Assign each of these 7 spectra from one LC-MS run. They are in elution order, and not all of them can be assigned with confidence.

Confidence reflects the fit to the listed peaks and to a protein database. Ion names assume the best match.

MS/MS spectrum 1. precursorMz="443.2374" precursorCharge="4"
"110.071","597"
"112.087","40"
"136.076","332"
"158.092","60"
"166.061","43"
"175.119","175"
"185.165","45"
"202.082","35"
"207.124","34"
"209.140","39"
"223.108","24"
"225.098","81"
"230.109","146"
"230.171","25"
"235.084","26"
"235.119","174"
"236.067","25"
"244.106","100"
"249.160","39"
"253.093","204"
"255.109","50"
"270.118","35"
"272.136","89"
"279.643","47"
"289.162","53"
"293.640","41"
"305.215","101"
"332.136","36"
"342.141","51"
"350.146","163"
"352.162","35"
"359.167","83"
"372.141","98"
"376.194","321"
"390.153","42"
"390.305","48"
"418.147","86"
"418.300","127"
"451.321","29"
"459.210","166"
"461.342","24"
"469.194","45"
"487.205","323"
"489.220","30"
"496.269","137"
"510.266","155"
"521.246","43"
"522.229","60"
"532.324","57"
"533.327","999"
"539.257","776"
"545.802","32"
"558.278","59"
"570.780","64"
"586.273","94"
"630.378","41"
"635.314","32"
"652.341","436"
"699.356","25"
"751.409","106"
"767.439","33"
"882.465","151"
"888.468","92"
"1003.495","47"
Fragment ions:
mz,ion
175.119,y1+ +R
289.162,y2+ +N
376.194,y3+ +S
539.257,y4+ +Y
652.341,y5+ +L
751.409,y6+ +V
888.468,y7+ +H
1003.495,y8+ +N[Deamidated]
570.780,y9++ +H
418.300,b1+ +[TMTpro]-L
533.327,b2+ +D
630.378,b3+ +P
767.439,b4+ +H
882.465,b5+ +N[Deamidated]
510.266,b6++ +H
158.092,y1-NH3+
272.136,y2-NH3+
359.167,y3-NH3+
521.246,y4-H2O+
522.229,y4-NH3+
635.314,y5-NH3+
390.305,a1+
202.082,internal-SN
207.124,internal-PH-CO
225.098,internal-HN[Deamidated]-CO
235.119,internal-PH
253.093,internal-HN[Deamidated]
350.146,internal-DPH
352.162,internal-N[Deamidated]HV
390.153,internal-HN[Deamidated]H
487.205,internal-PHN[Deamidated]H
489.220,internal-HN[Deamidated]HV
586.273,internal-PHN[Deamidated]HV
699.356,internal-PHN[Deamidated]HVL
110.071,H immonium
112.087,R-NH3 immonium
136.076,Y immonium
305.215,whole tag
Peptide call: [TMTpro]-LDPHN[Deamidated]HVLYSNR
P(correct): 99%
Share of listed intensity explained: 81% | Neutral mass: 1768.920 Da | Order taken from the database: none

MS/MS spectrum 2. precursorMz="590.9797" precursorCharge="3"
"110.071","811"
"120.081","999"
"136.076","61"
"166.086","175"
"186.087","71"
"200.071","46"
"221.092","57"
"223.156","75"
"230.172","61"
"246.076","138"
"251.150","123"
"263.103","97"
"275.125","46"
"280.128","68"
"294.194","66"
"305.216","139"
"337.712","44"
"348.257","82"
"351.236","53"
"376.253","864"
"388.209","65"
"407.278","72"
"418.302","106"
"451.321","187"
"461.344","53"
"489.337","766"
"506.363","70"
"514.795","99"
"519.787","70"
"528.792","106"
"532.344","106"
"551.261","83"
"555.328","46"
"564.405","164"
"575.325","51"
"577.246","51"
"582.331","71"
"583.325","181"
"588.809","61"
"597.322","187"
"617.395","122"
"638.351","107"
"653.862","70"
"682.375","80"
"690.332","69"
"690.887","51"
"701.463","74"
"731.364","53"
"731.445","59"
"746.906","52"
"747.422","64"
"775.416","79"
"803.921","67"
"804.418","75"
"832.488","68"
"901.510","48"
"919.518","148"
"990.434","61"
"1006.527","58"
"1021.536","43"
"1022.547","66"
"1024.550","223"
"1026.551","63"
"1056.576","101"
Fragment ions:
mz,ion
166.086,y1+ +F
280.128,y2+ +N
376.253,b1+ +[TMTpro]-A
489.337,b2+ +I
617.395,b3+ +Q
731.445,b5+ +GG
832.488,b6+ +T
919.518,b7+ +S
1056.576,b8+ +H
528.792,b8++
597.322,b9++ +H
653.862,b10++ +L
682.375,b11++ +G
263.103,y2-NH3+
901.510,b7-H2O+
519.787,b8-H2O++
588.809,b9-NH3++
348.257,a1+
461.344,a2+
186.087,internal-QG
223.156,internal-HL-CO
251.150,internal-HL
275.125,internal-HH
388.209,internal-HHL
110.071,H immonium
120.081,F immonium
305.216,whole tag
Peptide call: [TMTpro]-AIQGGTSHHLGQNF
P(correct): 99%
Share of listed intensity explained: 65% | Neutral mass: 1769.917 Da | Order taken from the database: none

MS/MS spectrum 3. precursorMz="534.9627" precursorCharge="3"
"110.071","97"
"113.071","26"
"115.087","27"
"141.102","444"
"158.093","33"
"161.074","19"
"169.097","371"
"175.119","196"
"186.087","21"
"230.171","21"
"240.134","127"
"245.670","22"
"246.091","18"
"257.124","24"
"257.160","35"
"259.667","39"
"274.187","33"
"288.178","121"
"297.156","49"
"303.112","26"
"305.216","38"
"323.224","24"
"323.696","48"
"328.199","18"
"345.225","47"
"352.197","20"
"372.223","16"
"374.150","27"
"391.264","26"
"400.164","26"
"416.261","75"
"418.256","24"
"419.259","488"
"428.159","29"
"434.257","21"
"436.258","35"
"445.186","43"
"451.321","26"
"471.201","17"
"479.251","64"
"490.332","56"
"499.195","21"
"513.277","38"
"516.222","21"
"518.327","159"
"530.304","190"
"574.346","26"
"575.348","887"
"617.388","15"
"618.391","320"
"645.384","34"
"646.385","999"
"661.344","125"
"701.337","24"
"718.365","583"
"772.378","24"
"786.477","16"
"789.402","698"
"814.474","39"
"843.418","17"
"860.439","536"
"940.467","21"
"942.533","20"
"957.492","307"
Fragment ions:
mz,ion
175.119,y1+ +R
274.187,y2+ +V
345.225,y3+ +A
416.261,y4+ +A
530.304,y5+ +N
661.344,y6+ +M
718.365,y7+ +G
789.402,y8+ +A
860.439,y9+ +A
957.492,y10+ +P
479.251,y10++
419.259,b1+ +[TMTpro]-N
518.327,b2+ +V
575.348,b3+ +G
646.385,b4+ +A
814.474,b6+ +PA
942.533,b8+ +AG
158.093,y1-NH3+
257.160,y2-NH3+
328.199,y3-NH3+
513.277,y5-NH3+
701.337,y7-NH3+
772.378,y8-NH3+
843.418,y9-NH3+
940.467,y10-NH3+
391.264,a1+
490.332,a2+
618.391,a4+
786.477,a6+
141.102,internal-AP-CO
169.097,internal-AP
186.087,internal-NA
240.134,internal-APA
246.091,internal-MN
257.124,internal-NAA
297.156,internal-GAPA
303.112,internal-GMN
374.150,internal-AGMN
305.216,whole tag
Peptide call: [TMTpro]-NVGAPAAGMNAAVR
P(correct): 99%
Share of listed intensity explained: 90% | Neutral mass: 1601.866 Da | Order taken from the database: none

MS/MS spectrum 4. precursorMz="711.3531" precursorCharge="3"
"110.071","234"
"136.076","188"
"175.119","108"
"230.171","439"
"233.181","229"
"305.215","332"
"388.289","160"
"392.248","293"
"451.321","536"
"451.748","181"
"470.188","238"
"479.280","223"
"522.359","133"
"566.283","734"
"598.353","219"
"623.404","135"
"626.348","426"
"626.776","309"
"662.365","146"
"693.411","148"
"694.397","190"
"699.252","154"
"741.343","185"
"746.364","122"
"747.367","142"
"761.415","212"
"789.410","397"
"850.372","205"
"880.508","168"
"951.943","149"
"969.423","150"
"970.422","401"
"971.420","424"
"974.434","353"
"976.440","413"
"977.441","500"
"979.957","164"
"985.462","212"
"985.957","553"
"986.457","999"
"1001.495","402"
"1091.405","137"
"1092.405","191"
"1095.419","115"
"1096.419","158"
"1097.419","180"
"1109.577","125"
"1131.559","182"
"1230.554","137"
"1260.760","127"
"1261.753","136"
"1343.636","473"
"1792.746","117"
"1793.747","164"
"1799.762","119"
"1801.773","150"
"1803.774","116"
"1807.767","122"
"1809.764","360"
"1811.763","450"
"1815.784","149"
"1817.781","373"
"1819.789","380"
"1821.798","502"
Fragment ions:
mz,ion
451.321,y1+ +K[TMTpro]
522.359,y2+ +A
623.404,y3+ +T
451.748,y5++ +QE[Cation:Na]
1131.559,y8+ +GGD
566.283,y8++
1343.636,y10+ +PD
392.248,b1+ +[TMTpro]-S
479.280,b2+ +S
626.348,b3+ +F
789.410,b4+ +Y
1001.495,b6+ +PD
1230.554,b9+ +GGD
598.353,a3+
761.415,a4+
136.076,Y immonium
305.215,whole tag
Peptide call: [TMTpro]-SSFYPDGGDQETAK[TMTpro] with a sodium ion in place of a proton (+21.982 Da) (unlocalised)
P(correct): 90%
Neutral mass: 2131.037 Da

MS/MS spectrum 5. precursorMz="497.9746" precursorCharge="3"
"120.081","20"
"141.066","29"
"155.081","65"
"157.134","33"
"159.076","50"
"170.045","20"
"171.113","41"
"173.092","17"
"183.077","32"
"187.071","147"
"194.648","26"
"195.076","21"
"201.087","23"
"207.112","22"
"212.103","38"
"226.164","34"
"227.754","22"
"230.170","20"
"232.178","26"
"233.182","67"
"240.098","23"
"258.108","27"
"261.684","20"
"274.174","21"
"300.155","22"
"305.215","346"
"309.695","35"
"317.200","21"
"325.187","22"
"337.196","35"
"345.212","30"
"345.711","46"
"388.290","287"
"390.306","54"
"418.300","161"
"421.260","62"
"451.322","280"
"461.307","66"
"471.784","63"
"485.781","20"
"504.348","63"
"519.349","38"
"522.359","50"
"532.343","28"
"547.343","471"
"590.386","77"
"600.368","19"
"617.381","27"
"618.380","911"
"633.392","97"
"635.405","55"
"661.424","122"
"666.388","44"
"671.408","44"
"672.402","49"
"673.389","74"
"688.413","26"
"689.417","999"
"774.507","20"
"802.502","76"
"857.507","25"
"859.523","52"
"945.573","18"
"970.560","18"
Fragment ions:
mz,ion
451.322,y1+ +K[TMTpro]
226.164,y1++
522.359,y2+ +A
261.684,y2++
633.392,y3+ +E[Dehydrated]
317.200,y3++
345.711,y4++ +G
945.573,y7+ +AAL
418.300,b1+ +[TMTpro]-L
547.343,b2+ +E
618.380,b3+ +A
689.417,b4+ +A
802.502,b5+ +L
859.523,b6+ +G
970.560,b7+ +E[Dehydrated]
504.348,y2-H2O+
672.402,y4-H2O+
673.389,y4-NH3+
337.196,y4-NH3++
857.507,y6-NH3+
600.368,b3-H2O+
671.408,b4-H2O+
390.306,a1+
519.349,a2+
590.386,a3+
661.424,a4+
774.507,a5+
155.081,internal-E[Dehydrated]A-CO
171.113,internal-LG
173.092,internal-EA-CO
183.077,internal-E[Dehydrated]A
201.087,internal-EA
240.098,internal-GE[Dehydrated]A
305.215,whole tag
Peptide call: [TMTpro]-LEAALGE[Dehydrated]AK[TMTpro]
P(correct): 90%
Share of listed intensity explained: 76% | Neutral mass: 1490.902 Da | Order taken from the database: none

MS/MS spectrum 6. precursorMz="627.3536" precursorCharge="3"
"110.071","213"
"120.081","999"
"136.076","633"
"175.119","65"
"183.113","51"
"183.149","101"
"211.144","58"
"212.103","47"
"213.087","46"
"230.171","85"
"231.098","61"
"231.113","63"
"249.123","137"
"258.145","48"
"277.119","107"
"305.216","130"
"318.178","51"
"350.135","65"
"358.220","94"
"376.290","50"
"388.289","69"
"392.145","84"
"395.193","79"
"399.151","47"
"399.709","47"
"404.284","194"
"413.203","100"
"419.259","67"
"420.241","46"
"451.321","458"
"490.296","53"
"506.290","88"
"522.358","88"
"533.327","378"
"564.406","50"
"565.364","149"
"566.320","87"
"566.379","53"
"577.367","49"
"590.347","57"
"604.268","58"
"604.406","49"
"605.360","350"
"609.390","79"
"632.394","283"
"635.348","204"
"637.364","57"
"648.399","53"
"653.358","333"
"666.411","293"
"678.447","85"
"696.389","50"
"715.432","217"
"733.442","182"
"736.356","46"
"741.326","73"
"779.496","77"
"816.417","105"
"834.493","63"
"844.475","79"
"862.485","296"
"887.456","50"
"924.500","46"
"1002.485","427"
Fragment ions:
mz,ion
451.321,y1+ +K[TMTpro]
522.358,y2+ +A
609.390,y3+ +S
666.411,y4+ +G
779.496,y5+ +L
419.259,b2+ +[TMTpro]-GG
653.358,b4+ +FS
816.417,b5+ +Y
887.456,b6+ +A
1002.485,b7+ +D
648.399,y4-H2O+
635.348,b4-H2O+
258.145,internal-LGS
350.135,internal-YAD
120.081,F immonium
136.076,Y immonium
305.216,whole tag
Peptide call: [TMTpro]-GGFSYADVLGSAK[TMTpro]
P(correct): 99%
Share of listed intensity explained: 46% | Neutral mass: 1879.039 Da | Order taken from the database: G1-G2, F3-S4

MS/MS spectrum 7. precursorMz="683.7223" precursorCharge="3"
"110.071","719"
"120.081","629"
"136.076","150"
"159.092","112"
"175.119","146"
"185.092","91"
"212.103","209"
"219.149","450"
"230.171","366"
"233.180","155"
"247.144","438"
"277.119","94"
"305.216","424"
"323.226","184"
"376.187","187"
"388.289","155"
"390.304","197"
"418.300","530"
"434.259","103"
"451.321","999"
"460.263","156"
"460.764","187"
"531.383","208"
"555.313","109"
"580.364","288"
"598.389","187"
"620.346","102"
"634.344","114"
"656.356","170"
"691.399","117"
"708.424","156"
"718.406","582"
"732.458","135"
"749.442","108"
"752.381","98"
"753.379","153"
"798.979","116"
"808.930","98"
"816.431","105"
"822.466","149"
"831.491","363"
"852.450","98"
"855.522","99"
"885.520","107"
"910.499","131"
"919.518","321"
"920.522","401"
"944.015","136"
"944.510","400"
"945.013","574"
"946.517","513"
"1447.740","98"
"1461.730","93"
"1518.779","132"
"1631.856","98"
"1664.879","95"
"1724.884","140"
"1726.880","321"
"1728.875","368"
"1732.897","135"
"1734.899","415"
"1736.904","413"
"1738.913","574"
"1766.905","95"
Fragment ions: -
Peptide call: unassigned
Neutral mass: 2048.145 Da

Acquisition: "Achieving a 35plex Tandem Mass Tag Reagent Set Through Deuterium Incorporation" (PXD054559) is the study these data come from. Organism of origin: Homo sapiens. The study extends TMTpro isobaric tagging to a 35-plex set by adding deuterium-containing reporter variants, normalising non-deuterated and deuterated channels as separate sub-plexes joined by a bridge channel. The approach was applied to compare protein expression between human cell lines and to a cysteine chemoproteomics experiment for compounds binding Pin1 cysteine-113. The protein sample was treated with trypsin for digestion. Which fragmentation method? HCD.